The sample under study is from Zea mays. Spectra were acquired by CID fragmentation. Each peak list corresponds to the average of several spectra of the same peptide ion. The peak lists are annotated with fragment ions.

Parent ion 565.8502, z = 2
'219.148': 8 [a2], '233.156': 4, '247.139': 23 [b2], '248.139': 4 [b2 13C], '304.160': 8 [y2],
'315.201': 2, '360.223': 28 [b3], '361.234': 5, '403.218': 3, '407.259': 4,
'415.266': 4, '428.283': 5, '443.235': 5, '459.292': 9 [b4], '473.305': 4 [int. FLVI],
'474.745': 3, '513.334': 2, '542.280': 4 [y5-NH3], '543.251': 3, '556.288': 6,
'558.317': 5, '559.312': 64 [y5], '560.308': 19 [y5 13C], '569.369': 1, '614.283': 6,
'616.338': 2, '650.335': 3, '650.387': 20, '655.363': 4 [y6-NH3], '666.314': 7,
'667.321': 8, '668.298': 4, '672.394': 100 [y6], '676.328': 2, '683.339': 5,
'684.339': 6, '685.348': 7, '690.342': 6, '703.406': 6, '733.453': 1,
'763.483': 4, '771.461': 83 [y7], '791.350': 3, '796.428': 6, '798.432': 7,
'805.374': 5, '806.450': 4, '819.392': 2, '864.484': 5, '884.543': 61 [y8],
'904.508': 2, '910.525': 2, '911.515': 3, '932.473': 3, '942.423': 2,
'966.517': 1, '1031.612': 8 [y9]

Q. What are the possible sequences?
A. VFLVIGVVER, confident

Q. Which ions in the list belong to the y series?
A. y2, y5, y6, y7, y8 and y9.

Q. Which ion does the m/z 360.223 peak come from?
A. mz=360.223; ion=b3; description=the first 3 residues (VFL), charge 1+

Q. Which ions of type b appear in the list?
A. b2, b3 and b4.